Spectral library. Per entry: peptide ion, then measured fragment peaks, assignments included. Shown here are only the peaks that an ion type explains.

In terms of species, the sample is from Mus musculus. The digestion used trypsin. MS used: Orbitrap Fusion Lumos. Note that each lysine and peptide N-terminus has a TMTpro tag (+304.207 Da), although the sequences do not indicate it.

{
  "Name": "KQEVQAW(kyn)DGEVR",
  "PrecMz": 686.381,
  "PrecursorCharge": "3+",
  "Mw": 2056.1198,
  "Mz": [175.119,257.160,274.187,305.214,460.251,547.347,575.278,748.326,765.352,836.388,964.451,994.615,1063.517,1192.557,1221.746,1320.617,1597.878],
  "h": [394,86,643,237,1000,116,74,151,120,126,121,160,180,102,200,159,185],
  "assignment": ["y1","y2-NH3","y2","intact tag","y4","b4^2+","y5","y6-NH3","y6","y7","y8","b3","y9","y10","b5","y11","b8"]
}
Confidence: 90%

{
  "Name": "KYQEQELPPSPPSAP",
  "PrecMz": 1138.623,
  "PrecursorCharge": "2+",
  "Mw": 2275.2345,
  "Mz": [195.112,256.130,264.134,282.145,353.181,371.192,468.245,634.317,737.516,749.382,755.432,812.965,900.577,1028.632,1157.679,1285.735,1386.782,1414.783,1499.871,1527.865],
  "h": [63,54,56,221,170,205,798,90,321,461,60,61,91,74,158,162,130,1000,117,607],
  "assignment": ["PP internal","y3-H2O","PPS-H2O internal","PPS internal","y4-H2O","y4","y5","y7-H2O","b1","y8","b7-H2O^2+","b8^2+","b2","b3","b4","b5","a6","b6","a7","b7"]
}
Confidence: 99%

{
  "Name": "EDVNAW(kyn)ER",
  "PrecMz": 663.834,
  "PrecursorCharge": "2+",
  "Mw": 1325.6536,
  "Mz": [158.092,175.119,186.087,287.135,305.214,329.145,376.161,434.257,477.209,494.236,549.284,565.273,620.357,648.352,679.315,734.399,762.394,778.383,833.432,893.411,1023.503],
  "h": [100,712,73,54,117,46,50,146,492,79,575,103,44,209,121,44,342,1000,172,259,59],
  "assignment": ["y1-NH3","y1","NA internal","y2-NH3","intact tag","DVN internal","NAW(kyn) internal","b1","y3-NH3","y3","b2","y4","a3","b3","y5","a4","b4","y6","b5","y7","b6"]
}
Confidence: 90%